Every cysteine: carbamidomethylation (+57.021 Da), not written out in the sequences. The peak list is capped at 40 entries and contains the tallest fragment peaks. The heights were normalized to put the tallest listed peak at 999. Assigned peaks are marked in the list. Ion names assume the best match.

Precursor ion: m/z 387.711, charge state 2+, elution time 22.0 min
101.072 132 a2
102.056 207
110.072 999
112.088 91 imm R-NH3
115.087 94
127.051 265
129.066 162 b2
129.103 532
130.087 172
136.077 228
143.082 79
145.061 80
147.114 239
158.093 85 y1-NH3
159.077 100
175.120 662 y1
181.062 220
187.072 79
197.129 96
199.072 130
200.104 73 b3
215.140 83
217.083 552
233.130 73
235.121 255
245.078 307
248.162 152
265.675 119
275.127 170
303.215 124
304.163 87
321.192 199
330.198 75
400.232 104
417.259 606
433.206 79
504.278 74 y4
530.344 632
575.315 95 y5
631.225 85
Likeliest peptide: GAAATIDR (good)
Chemical formula: C31H55N11O12; Theoretical neutral mass: 773.4032 Da; Explained intensity: 16%; Backbone bonds with an ion: 4 of 7; Residues whose order the peaks leave open: G1-A2, T5-D7

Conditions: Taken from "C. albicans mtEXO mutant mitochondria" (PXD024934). Sample source (organism): Candida albicans. Sample details: material: isolated mitochondria; extract: FASP trypsin digest. The protease here was trypsin. Precursors were fragmented using HCD; instrument: LTQ Orbitrap Elite.